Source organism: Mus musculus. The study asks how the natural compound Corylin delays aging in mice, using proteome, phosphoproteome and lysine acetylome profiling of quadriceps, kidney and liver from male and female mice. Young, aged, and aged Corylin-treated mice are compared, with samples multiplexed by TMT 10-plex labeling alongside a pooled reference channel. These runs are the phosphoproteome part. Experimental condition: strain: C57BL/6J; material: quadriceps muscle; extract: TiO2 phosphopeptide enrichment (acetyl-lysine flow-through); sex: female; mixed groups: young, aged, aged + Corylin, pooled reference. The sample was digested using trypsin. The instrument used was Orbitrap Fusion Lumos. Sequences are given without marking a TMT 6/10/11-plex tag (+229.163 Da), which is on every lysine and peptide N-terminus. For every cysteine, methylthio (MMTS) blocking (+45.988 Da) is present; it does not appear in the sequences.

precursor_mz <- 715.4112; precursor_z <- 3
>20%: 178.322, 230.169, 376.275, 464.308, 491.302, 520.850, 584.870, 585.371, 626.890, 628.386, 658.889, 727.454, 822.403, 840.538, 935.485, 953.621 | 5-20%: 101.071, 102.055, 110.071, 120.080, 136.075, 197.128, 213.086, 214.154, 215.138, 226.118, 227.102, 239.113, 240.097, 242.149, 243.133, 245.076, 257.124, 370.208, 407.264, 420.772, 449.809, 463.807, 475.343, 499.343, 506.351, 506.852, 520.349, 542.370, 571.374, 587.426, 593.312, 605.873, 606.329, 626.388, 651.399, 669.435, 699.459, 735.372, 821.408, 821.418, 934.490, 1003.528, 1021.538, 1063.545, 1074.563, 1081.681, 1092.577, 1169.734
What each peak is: 376.275 y1 +K, 491.302 y2 +D, 606.329 y3 +D, 735.372 y4 +E, 822.403 y5 +S, 935.485 y6 +L, 1063.545 y7 +Q, 499.343 b3 +GLV, 628.386 b4 +E, 727.454 b5 +V, 840.538 b6 +I, 953.621 b7 +I, 1081.681 b8 +Q, 699.459 a5, 370.208 internal IQQ, 101.071 immonium Q, 102.055 immonium E, 230.169 intact tag
Putative IDs: {"GLVEVIIQQLSEDDK": "99%"}
PTMs: only the fixed ones
Calculated mass: 2143.2142 Da
Protein: Myomesin-3 (Myom3, A2ABU4)
Residues: 1063-1077
Taxon: Mus musculus
Neutral mass: 2143.212 Da
Order taken from the database: G1-V3